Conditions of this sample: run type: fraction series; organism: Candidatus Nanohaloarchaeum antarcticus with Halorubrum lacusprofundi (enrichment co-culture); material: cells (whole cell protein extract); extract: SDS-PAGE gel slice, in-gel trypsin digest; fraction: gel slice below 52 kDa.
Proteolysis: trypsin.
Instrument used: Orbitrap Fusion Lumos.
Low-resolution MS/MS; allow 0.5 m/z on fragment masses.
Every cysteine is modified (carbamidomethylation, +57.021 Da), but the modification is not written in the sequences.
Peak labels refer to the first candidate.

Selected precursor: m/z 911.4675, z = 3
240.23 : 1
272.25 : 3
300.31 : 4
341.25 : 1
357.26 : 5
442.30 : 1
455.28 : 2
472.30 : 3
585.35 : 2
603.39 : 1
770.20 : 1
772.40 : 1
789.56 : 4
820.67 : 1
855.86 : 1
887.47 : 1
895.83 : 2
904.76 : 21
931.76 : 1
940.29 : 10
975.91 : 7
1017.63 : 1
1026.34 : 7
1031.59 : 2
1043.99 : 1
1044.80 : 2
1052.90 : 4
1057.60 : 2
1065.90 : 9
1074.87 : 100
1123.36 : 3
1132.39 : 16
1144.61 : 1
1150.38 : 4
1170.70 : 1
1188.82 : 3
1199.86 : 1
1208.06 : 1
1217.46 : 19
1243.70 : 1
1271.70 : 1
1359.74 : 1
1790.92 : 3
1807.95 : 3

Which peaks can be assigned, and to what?
ion	m/z
y20^2+ or y9	1074.87
y16^2+ or y7	904.76
y23^2+	1217.46
y21^2+	1132.39
y17^2+	940.29
y20-H2O^2+	1065.90
y18^2+	975.91
y19^2+	1026.34
b3	357.26
y6	789.56
b2	300.31
y22^2+	1188.82
y16-NH3	1790.92
a2	272.25
y21-H2O^2+	1123.36
y16	1807.95
y9-NH3	1057.60
b5	585.35

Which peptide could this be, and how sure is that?
LWGLDPTAAPATSYTIGLDETERVR [very strong]

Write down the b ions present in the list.
b2, b3 and b5.

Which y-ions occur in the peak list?
y6, y16, y17, y18, y19, y21, y22 and y23.